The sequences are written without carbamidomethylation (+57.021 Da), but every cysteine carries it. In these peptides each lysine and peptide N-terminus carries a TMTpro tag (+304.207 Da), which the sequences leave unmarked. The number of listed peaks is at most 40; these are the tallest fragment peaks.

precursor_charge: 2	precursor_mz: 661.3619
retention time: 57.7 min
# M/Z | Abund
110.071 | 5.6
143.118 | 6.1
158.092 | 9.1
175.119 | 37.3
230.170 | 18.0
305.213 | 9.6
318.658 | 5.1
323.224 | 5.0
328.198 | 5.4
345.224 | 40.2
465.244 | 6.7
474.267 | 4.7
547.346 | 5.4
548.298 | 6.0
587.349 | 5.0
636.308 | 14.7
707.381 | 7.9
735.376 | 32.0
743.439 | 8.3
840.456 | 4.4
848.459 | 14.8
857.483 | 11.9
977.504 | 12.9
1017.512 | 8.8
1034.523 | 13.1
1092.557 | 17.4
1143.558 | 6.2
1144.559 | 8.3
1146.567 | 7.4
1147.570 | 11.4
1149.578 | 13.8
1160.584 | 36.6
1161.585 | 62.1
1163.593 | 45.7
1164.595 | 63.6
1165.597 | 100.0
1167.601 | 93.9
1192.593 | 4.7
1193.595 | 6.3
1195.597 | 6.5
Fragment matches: 175.119: y1, 345.224: y3, 474.267: y4, 587.349: y5, 743.439: y7, 857.483: y8, 465.244: b1, 636.308: b3, 735.376: b4, 848.459: b5, 977.504: b6, 1034.523: b7, 158.092: y1-NH3, 328.198: y3-NH3, 840.456: y8-NH3, 707.381: a4, 305.213: cleaved tag
Ranking: {"CNGVLEGIR": "99%"}
Mods: only the fixed ones
Theoretical neutral mass: 1320.7145 Da
Observed mass: 1320.709 Da

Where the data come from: Species sampled: Homo sapiens. Digestion: trypsin. Tandem mass spectra were obtained on Orbitrap Exploris 480 by means of HCD fragmentation.